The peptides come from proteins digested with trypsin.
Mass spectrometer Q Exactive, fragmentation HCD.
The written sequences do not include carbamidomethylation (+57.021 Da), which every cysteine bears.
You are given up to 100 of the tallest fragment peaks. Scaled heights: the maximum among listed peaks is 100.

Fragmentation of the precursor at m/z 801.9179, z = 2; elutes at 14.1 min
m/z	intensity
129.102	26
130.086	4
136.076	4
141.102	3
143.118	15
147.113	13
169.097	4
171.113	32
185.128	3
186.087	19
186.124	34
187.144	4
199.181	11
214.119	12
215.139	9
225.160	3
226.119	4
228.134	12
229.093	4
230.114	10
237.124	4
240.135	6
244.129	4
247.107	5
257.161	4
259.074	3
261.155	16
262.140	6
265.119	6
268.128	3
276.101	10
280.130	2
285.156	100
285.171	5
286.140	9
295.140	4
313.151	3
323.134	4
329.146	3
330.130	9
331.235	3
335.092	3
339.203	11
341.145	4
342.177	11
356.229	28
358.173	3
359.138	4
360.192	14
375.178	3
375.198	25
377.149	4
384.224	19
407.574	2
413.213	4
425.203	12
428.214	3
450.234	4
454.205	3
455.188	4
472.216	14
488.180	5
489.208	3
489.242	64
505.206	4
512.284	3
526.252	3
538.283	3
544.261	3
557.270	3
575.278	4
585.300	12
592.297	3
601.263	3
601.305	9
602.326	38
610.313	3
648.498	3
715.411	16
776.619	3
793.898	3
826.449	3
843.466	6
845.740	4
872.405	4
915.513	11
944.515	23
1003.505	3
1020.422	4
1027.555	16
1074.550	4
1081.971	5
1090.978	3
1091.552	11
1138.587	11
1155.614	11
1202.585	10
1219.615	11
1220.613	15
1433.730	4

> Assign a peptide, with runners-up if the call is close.
VANVQM[+15.9949]TQIINNNK (prob. 99%)

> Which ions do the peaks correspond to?
147.113	y1
261.155	y2
375.198	y3
489.242	y4
602.326	y5
715.411	y6
843.466	y7
944.515	y8
1091.552	y9
1219.615	y10
610.313	y10 2+
171.113	b2
285.156	b3
384.224	b4
512.284	b5
129.102	y1-H2O
130.086	y1-NH3
244.129	y2-NH3
358.173	y3-NH3
472.216	y4-NH3
585.300	y5-NH3
826.449	y7-NH3
1027.555	y9-CH4SO
1155.614	y10-CH4SO
1202.585	y10-NH3
601.305	y10-H2O 2+
268.128	b3-NH3
143.118	a2
257.161	a3
356.229	a4
186.087	int. AN
186.124	int. NV-CO
214.119	int. NV
228.134	int. VQ
229.093	int. NN
230.114	int. TQ
276.101	int. QM[+15.9949]
342.177	int. NVQ
359.138	int. QM[+15.9949]T-H2O
377.149	int. QM[+15.9949]T
413.213	int. ANVQ
505.206	int. QM[+15.9949]TQ
1220.613	y10 iso1

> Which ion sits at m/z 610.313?
The peak at m/z 610.313 comes from y10 2+, that is, the last 10 residues (QMTQIINNNK), charge 2+.